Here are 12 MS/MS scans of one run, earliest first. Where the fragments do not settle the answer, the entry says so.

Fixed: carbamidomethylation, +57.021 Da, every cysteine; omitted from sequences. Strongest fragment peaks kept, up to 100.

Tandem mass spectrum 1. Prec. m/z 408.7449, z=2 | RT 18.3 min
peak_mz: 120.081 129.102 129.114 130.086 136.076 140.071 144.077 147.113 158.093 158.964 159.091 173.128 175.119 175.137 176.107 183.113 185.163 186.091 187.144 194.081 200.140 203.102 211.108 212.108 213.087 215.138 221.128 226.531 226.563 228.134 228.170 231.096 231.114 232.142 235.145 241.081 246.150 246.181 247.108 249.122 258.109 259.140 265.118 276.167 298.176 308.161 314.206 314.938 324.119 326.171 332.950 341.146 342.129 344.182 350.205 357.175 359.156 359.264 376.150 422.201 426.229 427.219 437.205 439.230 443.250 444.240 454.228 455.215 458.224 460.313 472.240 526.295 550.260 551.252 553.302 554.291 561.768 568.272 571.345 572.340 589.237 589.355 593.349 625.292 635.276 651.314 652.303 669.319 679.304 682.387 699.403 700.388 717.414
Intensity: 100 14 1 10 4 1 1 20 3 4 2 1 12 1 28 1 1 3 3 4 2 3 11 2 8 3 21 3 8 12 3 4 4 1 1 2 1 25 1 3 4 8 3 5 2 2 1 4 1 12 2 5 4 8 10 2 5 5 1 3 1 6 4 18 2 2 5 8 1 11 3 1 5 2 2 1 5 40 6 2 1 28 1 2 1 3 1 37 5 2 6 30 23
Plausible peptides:
#1 VQETIVK 0.99
Peak labels:
* 129.102 = y1-18
* 130.086 = y1-17
* 147.113 = y1
* 200.140 = a2
* 211.108 = b2-17
* 228.134 = b2
* 228.170 = y2-18
* 246.181 = y2
* 314.206 = internal TIV
* 326.171 = internal ETI-18
* 341.146 = internal QET-18
* 344.182 = internal ETI
* 350.205 = y6-18^2
* 357.175 = b3
* 359.156 = internal QET
* 359.264 = y3
* 443.250 = internal ETIV
* 458.224 = b4
* 460.313 = y4
* 472.240 = internal QETI
* 553.302 = b5-18
* 571.345 = y5-18
* 589.355 = y5
* 699.403 = y6-18
* 700.388 = y6-17
* 717.414 = y6

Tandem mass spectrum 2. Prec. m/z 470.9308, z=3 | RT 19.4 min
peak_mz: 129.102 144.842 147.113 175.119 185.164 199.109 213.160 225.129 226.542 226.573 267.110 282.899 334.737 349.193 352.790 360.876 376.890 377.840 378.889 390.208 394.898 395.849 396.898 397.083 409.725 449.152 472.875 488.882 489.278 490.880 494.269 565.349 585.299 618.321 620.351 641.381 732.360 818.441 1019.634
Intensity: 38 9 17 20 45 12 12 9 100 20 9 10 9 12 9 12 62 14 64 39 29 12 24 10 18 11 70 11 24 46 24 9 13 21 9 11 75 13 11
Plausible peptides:
#1 KVEHVPTGTIMAK 0.90
Peak labels:
* 129.102 = y1-18
* 147.113 = y1
* 349.193 = y3
* 409.725 = y8^2
* 494.269 = b4
* 620.351 = y6
* 818.441 = y8

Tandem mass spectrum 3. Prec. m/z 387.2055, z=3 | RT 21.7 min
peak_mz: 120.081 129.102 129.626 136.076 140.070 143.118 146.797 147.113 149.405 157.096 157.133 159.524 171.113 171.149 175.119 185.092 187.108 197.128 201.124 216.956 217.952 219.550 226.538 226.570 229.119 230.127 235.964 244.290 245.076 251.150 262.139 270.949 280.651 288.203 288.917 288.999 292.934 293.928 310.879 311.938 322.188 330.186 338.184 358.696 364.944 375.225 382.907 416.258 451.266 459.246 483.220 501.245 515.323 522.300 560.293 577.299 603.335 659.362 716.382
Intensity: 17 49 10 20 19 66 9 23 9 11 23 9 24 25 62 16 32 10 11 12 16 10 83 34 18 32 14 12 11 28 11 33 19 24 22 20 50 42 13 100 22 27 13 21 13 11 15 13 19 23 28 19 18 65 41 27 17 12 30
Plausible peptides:
#1 HLSYHAYLR 0.99
Peak labels:
* 136.076 = immonium Y
* 175.119 = y1
* 251.150 = b2
* 288.203 = y2
* 330.186 = y5^2
* 338.184 = b3
* 451.266 = y3
* 501.245 = b4
* 522.300 = y4
* 659.362 = y5

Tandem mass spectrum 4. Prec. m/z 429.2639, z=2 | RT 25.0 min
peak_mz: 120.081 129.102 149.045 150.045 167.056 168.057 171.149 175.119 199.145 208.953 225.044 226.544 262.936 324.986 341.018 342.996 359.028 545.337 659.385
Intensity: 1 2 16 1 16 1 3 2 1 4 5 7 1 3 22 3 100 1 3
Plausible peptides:
#1 VVNAVSIR 0.90
Peak labels:
* 171.149 = a2
* 175.119 = y1
* 199.145 = b2
* 545.337 = y5
* 659.385 = y6

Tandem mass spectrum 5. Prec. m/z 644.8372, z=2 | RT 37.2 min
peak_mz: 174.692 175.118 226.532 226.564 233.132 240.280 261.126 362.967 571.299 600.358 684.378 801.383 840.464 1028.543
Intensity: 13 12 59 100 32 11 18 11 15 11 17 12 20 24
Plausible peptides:
#1 M(+15.99)LSTGVLGPNAGR 0.90
Peak labels:
* 175.118 = y1
* 233.132 = a2
* 261.126 = b2
* 571.299 = y6
* 684.378 = y7
* 840.464 = y9
* 1028.543 = y11

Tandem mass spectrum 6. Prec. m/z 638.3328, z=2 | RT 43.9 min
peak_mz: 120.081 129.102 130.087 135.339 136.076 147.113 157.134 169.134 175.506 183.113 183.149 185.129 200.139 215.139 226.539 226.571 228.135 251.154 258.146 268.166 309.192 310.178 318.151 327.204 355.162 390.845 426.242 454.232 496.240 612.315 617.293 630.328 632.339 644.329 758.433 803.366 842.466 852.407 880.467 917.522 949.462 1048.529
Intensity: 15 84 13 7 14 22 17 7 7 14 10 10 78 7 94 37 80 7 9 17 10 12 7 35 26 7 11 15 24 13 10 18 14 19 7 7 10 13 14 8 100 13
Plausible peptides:
#1 NLVPGEAVYGEK 0.90
Peak labels:
* 129.102 = y1-18
* 130.087 = y1-17
* 136.076 = immonium Y
* 147.113 = y1
* 200.139 = a2
* 228.135 = b2
* 258.146 = y2-18
* 309.192 = b3-18
* 310.178 = b3-17
* 327.204 = b3
* 355.162 = internal PGEA
* 454.232 = internal PGEAV
* 496.240 = y4
* 617.293 = internal PGEAVY
* 852.407 = y8
* 949.462 = y9
* 1048.529 = y10

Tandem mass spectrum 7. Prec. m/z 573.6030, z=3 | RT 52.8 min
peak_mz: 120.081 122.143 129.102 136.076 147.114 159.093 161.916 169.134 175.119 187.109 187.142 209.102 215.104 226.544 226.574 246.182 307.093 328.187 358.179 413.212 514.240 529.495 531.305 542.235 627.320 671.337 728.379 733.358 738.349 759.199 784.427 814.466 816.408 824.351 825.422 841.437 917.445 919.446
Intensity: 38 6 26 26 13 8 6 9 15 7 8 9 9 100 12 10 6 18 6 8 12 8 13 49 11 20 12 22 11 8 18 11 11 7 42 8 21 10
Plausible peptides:
#1 HAEGFPVTM(+15.99)SDVWAR 0.90
Peak labels:
* 120.081 = immonium F
* 159.093 = immonium W
* 175.119 = y1
* 209.102 = b2
* 358.179 = y6-18^2
* 514.240 = a5
* 531.305 = y4
* 542.235 = b5
* 733.358 = y6
* 738.349 = b7
* 917.445 = y8-64

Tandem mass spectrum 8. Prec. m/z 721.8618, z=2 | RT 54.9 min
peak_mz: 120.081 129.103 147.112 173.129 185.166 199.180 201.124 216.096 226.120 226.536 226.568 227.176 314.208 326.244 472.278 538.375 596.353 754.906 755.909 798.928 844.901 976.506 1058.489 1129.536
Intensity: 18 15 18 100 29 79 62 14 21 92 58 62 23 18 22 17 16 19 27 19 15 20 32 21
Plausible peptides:
#1 TVLATEFQNYEK 0.90
Peak labels:
* 120.081 = immonium F
* 129.103 = y1-18
* 147.112 = y1
* 173.129 = a2
* 201.124 = b2
* 314.208 = b3
* 1058.489 = y8
* 1129.536 = y9

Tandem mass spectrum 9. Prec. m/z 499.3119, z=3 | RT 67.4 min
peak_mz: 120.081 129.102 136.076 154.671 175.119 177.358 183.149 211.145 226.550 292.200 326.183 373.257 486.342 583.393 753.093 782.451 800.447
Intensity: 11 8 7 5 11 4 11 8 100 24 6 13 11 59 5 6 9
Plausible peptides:
#1 ATKELGLSIPLVVR 0.90
Peak labels:
* 175.119 = y1
* 183.149 = internal IP-28
* 211.145 = internal IP
* 292.200 = y5^2
* 373.257 = y3
* 486.342 = y4
* 583.393 = y5
* 800.447 = b8

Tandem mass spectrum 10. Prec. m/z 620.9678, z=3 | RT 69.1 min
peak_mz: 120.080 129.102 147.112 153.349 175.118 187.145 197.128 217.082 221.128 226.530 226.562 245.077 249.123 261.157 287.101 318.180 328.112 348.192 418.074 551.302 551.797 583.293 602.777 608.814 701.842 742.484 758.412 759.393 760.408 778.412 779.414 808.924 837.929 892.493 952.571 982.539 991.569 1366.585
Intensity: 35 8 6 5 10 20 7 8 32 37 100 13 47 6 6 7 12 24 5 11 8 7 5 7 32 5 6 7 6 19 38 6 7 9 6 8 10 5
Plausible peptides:
#1 DETIWDNPSVFRPER 0.90
Peak labels:
* 120.080 = immonium F
* 175.118 = y1
* 217.082 = a2
* 245.077 = b2
* 328.112 = b3-18
* 551.302 = y9^2
* 608.814 = y10^2
* 701.842 = y11^2
* 808.924 = y13^2

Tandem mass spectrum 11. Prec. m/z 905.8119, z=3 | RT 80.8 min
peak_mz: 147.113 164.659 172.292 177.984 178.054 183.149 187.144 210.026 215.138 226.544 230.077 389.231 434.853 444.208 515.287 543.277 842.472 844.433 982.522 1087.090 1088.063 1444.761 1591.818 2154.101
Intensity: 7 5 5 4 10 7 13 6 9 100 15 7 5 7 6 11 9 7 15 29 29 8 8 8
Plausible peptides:
#1 TLDNVPIGNSLFDQAGSEKVGALIEK 0.60
#2 something else 0.40
Peak labels:
* 147.113 = y1
* 187.144 = a2
* 215.138 = b2
* 444.208 = b4
* 543.277 = b5
* 1444.761 = y14
* 1591.818 = y15

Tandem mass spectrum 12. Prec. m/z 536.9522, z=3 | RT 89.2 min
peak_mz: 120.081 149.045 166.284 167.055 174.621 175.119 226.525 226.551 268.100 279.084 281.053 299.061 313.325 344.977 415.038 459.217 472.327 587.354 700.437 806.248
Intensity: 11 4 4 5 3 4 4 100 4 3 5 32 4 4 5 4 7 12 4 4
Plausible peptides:
#1 AGKSDMFTALDALLR 0.90
Peak labels:
* 120.081 = b3-18^2
* 175.119 = y1
* 459.217 = b5
* 472.327 = y4
* 587.354 = y5
* 700.437 = y6

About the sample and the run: Source organism: Fomitopsis pinicola. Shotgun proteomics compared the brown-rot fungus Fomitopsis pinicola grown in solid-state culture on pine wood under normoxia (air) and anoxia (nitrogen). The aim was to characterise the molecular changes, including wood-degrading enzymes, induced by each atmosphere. The proteins had been digested by trypsin. Measurements were performed with Orbitrap Exploris 480 as the instrument.